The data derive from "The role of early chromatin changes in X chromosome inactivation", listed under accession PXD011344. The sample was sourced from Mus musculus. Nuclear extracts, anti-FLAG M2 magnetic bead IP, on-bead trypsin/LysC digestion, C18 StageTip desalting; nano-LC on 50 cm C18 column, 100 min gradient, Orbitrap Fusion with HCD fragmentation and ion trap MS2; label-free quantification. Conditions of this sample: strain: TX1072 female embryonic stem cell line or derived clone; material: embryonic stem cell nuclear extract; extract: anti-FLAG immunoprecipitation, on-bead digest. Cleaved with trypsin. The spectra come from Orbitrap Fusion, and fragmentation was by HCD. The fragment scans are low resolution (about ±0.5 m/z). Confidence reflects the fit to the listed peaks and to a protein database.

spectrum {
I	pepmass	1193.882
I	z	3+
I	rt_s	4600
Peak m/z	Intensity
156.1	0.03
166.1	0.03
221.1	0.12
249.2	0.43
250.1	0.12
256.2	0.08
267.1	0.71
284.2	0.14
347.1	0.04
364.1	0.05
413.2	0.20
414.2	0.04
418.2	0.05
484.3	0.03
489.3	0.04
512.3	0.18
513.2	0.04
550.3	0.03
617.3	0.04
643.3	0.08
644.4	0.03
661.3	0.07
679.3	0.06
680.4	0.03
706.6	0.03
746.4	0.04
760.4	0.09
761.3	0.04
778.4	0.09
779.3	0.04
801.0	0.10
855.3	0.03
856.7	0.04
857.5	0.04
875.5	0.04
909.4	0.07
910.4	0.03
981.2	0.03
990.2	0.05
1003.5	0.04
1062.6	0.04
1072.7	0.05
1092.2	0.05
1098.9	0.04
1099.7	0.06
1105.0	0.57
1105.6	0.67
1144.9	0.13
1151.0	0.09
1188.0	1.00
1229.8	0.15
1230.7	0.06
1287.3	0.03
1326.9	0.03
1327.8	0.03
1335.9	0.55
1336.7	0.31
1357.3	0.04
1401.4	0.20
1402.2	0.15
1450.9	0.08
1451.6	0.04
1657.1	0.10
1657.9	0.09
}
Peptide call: EHPWEVMPDLYFYRDPEEIEKEEQAAAEK at M+1 (weak); EHPWEVMPDLYFYR(+0.98)DPEEIEKEEQAAAEK (very weak)
Neutral mass: 3578.624 Da (M+1 peak)
Annotation, assuming the first: 249.2: b2-H2O | 267.1: b2 | 347.1: y3 | 364.1: b3 | 418.2: y4 | 489.3: y5 | 550.3: b4 | 617.3: y6 | 661.3: b5-H2O | 679.3: b5 | 680.4: b5 M+1 | 746.4: y7 | 760.4: b6-H2O | 761.3: b6-H2O M+1 | 778.4: b6 | 779.3: b6 M+1 | 801.0: y14(2+) | 857.5: y8-H2O | 875.5: y8 | 909.4: b7 | 910.4: b7 M+1 | 990.2: b15(2+) | 1003.5: y9 | 1105.0: y27(3+) | 1151.0: y28(3+) | 1229.8: y20(2+) | 1287.3: y21(2+) | 1335.9: y22(2+) | 1401.4: y23(2+) | 1450.9: y24(2+) | 1657.1: y27(2+)